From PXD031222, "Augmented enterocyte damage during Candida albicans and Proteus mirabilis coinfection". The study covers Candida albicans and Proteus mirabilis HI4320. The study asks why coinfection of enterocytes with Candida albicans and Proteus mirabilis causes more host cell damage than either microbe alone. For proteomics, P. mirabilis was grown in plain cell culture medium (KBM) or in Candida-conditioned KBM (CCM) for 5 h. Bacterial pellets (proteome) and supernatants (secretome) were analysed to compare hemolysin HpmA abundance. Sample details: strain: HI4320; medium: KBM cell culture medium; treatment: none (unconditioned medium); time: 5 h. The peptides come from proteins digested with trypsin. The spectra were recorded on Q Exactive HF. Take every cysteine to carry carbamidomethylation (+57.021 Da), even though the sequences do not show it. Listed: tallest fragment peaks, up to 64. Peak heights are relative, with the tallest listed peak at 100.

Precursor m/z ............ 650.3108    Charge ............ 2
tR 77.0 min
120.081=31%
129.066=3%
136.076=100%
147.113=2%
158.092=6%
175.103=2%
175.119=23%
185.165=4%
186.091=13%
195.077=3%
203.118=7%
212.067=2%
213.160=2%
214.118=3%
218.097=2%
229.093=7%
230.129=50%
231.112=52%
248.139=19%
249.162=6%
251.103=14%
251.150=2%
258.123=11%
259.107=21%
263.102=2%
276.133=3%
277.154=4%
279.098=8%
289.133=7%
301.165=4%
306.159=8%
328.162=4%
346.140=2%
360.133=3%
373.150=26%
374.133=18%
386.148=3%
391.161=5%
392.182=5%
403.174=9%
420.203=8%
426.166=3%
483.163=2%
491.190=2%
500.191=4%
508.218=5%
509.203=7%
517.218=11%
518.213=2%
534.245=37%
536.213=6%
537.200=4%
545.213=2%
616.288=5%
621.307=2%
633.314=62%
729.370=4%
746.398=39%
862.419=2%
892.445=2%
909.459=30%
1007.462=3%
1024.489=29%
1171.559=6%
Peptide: QFDYLVNNMR
Confidence in the match: confident
Mods: none | Molecular formula: C57H86N16O17S | Monoisotopic mass: 1298.6078 Da | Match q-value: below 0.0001 | Source protein: RNA polymerase sigma factor RpoD (rpoD, B4EW60) | Species: Proteus mirabilis | Precursor neutral mass: 1298.607 Da | Order taken from the database: none
Annotated peaks: 175.119 -> y1, 306.159 -> y2, 420.203 -> y3, 534.245 -> y4, 633.314 -> y5, 746.398 -> y6, 909.459 -> y7, 1024.489 -> y8, 1171.559 -> y9, 276.133 -> b2, 391.161 -> b3, 158.092 -> y1-NH3, 289.133 -> y2-NH3, 403.174 -> y3-NH3, 517.218 -> y4-NH3, 616.288 -> y5-NH3, 729.370 -> y6-NH3, 1007.462 -> y8-NH3, 258.123 -> b2-H2O, 259.107 -> b2-NH3, 373.150 -> b3-H2O, 374.133 -> b3-NH3, 536.213 -> b4-H2O, 537.200 -> b4-NH3, 248.139 -> a2, 185.165 -> internal-LV-CO, 213.160 -> internal-LV, 214.118 -> internal-VN, 229.093 -> internal-NN, 249.162 -> internal-YL-CO, 251.103 -> internal-DY-CO, 263.102 -> internal-FD, 277.154 -> internal-YL, 279.098 -> internal-DY, 328.162 -> internal-VNN, 360.133 -> internal-NNM, 392.182 -> internal-DYL, 426.166 -> internal-FDY, 120.081 -> immonium F, 136.076 -> immonium Y